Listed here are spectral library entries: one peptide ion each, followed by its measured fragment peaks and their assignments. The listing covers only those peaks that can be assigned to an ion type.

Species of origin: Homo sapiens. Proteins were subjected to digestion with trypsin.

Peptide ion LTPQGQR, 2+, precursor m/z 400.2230
585.307 999 y5, 488.256 533 y4
360.199 287 y3, 293.157 222 y5^2
471.229 155 y4-NH3, 568.279 92 y5-NH3
470.243 58 y4-H2O, 284.643 48 y5-NH3^2
686.360 35 y6, 286.146 17 y2-NH3
343.177 17 y3-NH3, 226.118 10 PQ internal
P(correct): 99%

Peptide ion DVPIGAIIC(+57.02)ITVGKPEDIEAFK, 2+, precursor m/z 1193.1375
1086.587 999 y20^2+i, 948.468 431 y8
1086.088 395 y20^2, 553.297 287 b6
666.377 243 b7, 1133.578 236 y10
1135.636 169 y21^2, 607.344 138 y5
1232.645 116 y11, 1333.705 115 y12
494.253 87 y4, 365.222 84 y3
1234.680 78 b12-H2O, 1184.130 71 p-H2O^2
1052.593 62 b10
P(correct): 99%